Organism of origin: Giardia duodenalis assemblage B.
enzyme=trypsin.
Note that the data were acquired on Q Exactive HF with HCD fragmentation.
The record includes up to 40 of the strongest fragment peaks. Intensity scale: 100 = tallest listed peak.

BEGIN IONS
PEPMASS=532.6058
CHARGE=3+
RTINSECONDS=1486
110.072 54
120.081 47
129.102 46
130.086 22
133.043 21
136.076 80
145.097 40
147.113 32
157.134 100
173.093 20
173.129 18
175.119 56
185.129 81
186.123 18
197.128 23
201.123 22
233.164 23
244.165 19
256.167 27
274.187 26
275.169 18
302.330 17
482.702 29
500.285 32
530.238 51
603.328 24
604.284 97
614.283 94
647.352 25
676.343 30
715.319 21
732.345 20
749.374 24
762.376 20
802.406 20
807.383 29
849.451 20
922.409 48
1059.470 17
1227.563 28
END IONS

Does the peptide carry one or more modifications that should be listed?
The answer is no.

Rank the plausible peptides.
IAALPAHDSSELSER - very high

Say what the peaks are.
110.072 -> imm H; 157.134 -> a2; 173.129 -> int LS-CO; 175.119 -> y1; 185.129 -> b2; 201.123 -> int LS; 256.167 -> b3; 530.238 -> y9^2; 614.283 -> y11^2; 807.383 -> y7; 922.409 -> y8; 1059.470 -> y9; 1227.563 -> y11